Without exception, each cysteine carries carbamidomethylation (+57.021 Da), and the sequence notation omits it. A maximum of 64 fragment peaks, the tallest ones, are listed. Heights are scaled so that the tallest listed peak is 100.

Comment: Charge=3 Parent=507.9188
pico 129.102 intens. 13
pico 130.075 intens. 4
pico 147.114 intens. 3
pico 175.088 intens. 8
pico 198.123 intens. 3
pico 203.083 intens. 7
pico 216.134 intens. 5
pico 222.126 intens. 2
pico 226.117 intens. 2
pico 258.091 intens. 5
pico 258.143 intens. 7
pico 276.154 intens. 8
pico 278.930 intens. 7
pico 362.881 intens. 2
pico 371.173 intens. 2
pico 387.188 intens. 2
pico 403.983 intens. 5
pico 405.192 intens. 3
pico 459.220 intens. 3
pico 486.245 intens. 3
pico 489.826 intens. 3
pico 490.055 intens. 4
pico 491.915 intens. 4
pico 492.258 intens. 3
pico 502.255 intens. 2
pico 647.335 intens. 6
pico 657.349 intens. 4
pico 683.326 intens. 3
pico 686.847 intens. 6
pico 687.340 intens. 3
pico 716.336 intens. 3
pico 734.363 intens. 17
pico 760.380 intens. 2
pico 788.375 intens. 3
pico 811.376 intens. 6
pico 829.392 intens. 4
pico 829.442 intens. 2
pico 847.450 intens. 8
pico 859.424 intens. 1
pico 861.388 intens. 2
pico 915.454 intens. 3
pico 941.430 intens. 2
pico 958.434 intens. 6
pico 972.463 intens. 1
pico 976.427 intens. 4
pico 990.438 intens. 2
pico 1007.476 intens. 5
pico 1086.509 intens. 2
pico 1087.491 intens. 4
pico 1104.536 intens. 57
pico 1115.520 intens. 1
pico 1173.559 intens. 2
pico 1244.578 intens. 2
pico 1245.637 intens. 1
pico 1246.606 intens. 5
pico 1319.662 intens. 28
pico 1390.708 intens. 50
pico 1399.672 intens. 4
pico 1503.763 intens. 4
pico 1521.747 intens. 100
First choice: MASKPCISNKEEK
Confidence: 99%
Error: +1.2 ppm | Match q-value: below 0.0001 | Order not fixed by the main ion series: S3-K4, N9-K10
Labelled peaks: y1 at 147.114 | y2 at 276.154 | y3 at 405.192 | y5 at 647.335 | y6 at 734.363 | y7 at 847.450 | y8 at 1007.476 | y9 at 1104.536 | y11 at 1319.662 | y12 at 1390.708 | b2 at 203.083 | b7 at 788.375 | b11 at 1246.606 | y1-18 at 129.102 | y2-18 at 258.143 | y3-18 at 387.188 | y7-18 at 829.442 | y8-17 at 990.438 | y9-18 at 1086.509 | y9-17 at 1087.491 | y12-18^2 at 686.847 | y12-17^2 at 687.340 | a2 at 175.088 | a7 at 760.380 | parent at 1521.747 | int(SK-18) at 198.123 | int(SK) at 216.134 | int(PC) at 258.091 | int(PCI) at 371.173 | int(SNKE) at 459.220

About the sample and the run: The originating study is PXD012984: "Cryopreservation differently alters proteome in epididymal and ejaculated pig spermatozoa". Sample origin: Sus scrofa domesticus. The proteins had been digested by trypsin. MS used: TripleTOF 5600.